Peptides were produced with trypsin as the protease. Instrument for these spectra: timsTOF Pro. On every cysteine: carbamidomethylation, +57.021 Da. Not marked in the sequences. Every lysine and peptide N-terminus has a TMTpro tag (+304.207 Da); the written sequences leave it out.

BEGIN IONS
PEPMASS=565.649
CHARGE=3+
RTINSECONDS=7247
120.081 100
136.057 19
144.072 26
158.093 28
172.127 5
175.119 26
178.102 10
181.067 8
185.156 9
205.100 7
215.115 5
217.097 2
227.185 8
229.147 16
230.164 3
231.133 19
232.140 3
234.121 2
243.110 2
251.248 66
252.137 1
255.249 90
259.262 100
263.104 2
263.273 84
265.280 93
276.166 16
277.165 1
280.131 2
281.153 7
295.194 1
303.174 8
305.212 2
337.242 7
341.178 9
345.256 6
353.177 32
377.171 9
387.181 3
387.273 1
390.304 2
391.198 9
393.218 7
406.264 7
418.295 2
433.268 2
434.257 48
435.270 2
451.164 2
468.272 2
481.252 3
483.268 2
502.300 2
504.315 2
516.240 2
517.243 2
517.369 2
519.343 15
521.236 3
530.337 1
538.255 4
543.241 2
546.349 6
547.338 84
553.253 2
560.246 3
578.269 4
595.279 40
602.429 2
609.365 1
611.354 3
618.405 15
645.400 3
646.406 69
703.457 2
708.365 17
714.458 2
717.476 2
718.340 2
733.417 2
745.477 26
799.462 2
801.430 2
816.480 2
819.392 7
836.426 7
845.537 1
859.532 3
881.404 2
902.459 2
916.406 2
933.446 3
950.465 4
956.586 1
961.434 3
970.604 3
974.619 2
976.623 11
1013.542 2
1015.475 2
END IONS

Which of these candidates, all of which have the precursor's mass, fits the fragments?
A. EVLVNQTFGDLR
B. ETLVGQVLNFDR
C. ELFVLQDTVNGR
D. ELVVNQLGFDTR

Answer: D (ELVVNQLGFDTR). Compare the matched b and y ions: 8 for A, 2 for B, 5 for C and 13 for D.

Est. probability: 99%
Interpreted peaks: 120.081: immonium F | 158.093: y1-17 | 175.119: y1 | 215.115: NQ-28 internal | 243.110: NQ internal | 263.104: FD internal | 276.166: y2 | 305.212: tag ion | 391.198: y3 | 406.264: a1 | 434.257: b1 | 519.343: a2 | 521.236: y4-17 | 538.255: y4 | 547.338: b2 | 595.279: y5 | 618.405: a3 | 646.406: b3 | 708.365: y6 | 717.476: a4 | 745.477: b4 | 819.392: y7-17 | 836.426: y7 | 859.532: b5 | 933.446: y8-17 | 950.465: y8